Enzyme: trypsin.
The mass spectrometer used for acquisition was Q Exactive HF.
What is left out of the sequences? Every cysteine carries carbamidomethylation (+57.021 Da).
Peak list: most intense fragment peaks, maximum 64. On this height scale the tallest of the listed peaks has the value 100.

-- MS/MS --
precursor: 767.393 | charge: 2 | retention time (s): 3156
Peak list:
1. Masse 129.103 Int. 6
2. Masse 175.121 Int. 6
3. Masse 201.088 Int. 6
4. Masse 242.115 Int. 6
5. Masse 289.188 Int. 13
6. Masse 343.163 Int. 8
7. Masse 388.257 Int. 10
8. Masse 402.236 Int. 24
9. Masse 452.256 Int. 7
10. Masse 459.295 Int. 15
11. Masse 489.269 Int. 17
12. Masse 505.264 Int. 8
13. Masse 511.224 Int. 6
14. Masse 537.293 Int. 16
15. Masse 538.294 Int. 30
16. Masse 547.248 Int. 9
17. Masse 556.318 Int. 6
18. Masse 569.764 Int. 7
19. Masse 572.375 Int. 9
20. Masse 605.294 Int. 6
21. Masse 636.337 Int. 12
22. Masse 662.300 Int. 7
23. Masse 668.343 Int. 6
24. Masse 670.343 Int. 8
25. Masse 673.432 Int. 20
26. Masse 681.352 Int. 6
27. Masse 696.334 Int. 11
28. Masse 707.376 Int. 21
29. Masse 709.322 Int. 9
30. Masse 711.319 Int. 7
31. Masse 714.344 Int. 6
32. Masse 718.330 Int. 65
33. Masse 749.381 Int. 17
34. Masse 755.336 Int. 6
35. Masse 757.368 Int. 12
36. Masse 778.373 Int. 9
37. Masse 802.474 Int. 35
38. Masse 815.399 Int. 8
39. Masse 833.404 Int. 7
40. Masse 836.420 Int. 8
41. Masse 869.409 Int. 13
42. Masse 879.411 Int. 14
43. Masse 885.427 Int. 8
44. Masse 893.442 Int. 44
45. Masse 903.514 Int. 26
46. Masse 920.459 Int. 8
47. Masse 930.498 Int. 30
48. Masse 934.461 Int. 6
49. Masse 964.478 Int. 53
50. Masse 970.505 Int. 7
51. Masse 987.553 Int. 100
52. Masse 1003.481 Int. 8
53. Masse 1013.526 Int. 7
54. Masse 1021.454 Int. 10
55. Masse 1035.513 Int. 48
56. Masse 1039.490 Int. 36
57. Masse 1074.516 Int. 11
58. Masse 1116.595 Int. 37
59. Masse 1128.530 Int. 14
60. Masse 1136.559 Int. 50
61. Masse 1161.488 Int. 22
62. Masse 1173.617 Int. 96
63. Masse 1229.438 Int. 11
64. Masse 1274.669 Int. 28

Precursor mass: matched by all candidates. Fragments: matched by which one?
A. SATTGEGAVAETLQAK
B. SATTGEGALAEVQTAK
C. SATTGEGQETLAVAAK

C = SATTGEGQETLAVAAK.

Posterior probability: 99%
Peak labels: 289.188 y3; 388.257 y4; 459.295 y5; 572.375 y6; 673.432 y7; 802.474 y8; 987.553 y10; 1116.595 y11; 1173.617 y12; 1274.669 y13; 129.103 y1-18; 242.115 b3-18; 343.163 b4-18; 1128.530 b12-18
Likely interfering peptide: AEAQTAAGEAFSPASK [z=2] - 201.088 b2; 402.236 y4; 489.269 y5; 636.337 y6; 707.376 y7; 836.420 y8; 893.442 y9; 964.478 y10; 1035.513 y11; 1136.559 y12